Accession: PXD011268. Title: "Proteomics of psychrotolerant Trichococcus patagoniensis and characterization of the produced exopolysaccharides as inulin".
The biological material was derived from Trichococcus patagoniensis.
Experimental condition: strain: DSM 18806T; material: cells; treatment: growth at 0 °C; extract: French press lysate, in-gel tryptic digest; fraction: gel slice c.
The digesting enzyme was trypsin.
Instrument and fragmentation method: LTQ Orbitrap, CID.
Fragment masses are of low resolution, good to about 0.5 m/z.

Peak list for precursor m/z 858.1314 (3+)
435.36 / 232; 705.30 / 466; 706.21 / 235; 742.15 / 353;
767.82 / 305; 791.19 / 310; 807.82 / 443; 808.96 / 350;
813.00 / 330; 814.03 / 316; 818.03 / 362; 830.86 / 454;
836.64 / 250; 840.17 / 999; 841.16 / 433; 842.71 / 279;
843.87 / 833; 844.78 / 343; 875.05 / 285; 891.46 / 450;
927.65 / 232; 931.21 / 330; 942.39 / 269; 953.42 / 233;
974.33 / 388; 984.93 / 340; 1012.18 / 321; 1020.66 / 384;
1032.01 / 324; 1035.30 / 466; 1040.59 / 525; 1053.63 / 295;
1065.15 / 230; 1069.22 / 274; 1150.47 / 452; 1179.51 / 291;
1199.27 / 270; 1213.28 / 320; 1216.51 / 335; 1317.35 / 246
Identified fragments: 705.30 y_7 | 1216.51 y_12 | 1032.01 b_22-H2O^2+ | 1179.51 y_24^2+ | 842.71 b_17^2+ | 706.21 y_7 13C | 435.36 y_3 | 1065.15 y_22^2+
Hits: {"VDTQISTVPSGSLALDVALGVGGYPR": "90%"}
Formula: C113H186N30O38; Calculated mass: 2571.3544 Da; Matched intensity: 16%; Source protein: Protein RecA (recA, A0A2T5ILH1); Residues: 35-60; Taxon: Trichococcus patagoniensis; Neutral mass: 2571.372 Da; Order taken from the database: V1-D2, T3-Q4, I5-A14, L15-V17, A18-L19, G20-G23, Y24-R26